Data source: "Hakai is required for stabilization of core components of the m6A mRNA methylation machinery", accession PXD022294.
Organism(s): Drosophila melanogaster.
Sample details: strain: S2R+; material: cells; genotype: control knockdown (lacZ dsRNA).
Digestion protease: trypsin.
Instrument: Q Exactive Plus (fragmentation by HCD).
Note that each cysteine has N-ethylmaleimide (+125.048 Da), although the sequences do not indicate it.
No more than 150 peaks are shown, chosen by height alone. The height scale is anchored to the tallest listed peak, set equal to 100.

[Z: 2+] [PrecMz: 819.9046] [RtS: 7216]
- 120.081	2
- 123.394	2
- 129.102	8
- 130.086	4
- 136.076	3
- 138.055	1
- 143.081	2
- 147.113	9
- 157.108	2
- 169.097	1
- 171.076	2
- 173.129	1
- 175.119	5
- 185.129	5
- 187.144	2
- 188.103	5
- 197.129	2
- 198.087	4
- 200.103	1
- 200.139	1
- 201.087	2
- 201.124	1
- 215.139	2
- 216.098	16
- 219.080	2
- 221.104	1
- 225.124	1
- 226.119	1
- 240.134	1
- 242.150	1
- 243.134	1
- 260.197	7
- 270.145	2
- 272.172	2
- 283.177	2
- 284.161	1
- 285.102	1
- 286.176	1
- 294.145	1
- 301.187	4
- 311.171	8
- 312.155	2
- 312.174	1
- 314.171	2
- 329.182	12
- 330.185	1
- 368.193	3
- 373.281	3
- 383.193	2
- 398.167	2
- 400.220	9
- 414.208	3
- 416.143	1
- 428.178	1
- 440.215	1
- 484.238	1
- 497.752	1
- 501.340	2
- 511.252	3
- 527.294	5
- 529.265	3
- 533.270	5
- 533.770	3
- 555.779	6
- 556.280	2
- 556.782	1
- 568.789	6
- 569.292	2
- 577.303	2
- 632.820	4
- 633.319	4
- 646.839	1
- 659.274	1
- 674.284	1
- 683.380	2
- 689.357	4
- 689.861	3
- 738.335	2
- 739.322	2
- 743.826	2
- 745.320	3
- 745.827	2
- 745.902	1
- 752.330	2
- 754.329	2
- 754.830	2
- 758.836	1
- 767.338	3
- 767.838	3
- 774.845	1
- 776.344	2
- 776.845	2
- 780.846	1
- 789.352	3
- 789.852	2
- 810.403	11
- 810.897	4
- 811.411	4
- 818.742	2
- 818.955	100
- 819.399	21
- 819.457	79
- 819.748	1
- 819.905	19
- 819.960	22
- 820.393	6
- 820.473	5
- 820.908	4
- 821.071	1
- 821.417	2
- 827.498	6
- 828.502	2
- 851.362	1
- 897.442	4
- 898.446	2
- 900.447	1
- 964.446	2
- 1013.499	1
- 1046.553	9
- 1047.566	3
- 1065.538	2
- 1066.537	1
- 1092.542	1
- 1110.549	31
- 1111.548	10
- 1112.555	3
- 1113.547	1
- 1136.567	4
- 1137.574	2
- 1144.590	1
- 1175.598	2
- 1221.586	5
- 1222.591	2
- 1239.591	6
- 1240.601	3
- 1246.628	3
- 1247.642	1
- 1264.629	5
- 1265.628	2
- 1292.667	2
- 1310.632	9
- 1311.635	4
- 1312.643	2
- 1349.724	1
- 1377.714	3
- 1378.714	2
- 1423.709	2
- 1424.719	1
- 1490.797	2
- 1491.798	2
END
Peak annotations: 129.102 y1-H2O | 130.086 y1-NH3 | 136.076 Y immonium | 147.113 y1 | 185.129 internal LA | 187.144 internal TL-CO | 188.103 a2 | 197.129 internal TL-H2O | 198.087 b2-H2O | 201.087 internal AE | 215.139 internal TL | 216.098 b2 | 260.197 y2 | 286.176 internal TLA | 301.187 a3 | 311.171 b3-H2O | 312.155 b3-NH3 | 312.174 b3-H2O 13C | 314.171 internal LAE | 329.182 b3 | 330.185 b3 13C | 373.281 y3 | 383.193 b4-NH3 | 400.220 b4 | 428.178 internal PTND | 511.252 b5-H2O | 529.265 b5 | 555.779 y9++ | 556.280 y9++ 13C | 556.782 y9++ 13C2 | 683.380 y5 | 819.905 p++ | 1013.499 y8 | 1046.553 y9-CH4SO | 1092.542 y9-H2O | 1110.549 y9 | 1111.548 y9 13C | 1112.555 y9 13C2 | 1175.598 y10-CH4SO | 1221.586 y10-H2O | 1222.591 y10-H2O 13C | 1239.591 y10 | 1240.601 y10 13C | 1246.628 y11-CH4SO | 1310.632 y11 | 1311.635 y11 13C | 1312.643 y11 13C2 | 1423.709 y12 | 1424.719 y12 13C
ID: NTLAEPTNDM[Oxidation]YLLK
Probability correct: 99%
Modifications: oxidation on M10
Monoisotopic mass: 1637.7971 Da
Precursor error: -1.5 ppm
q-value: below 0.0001
Observed mass: 1637.795 Da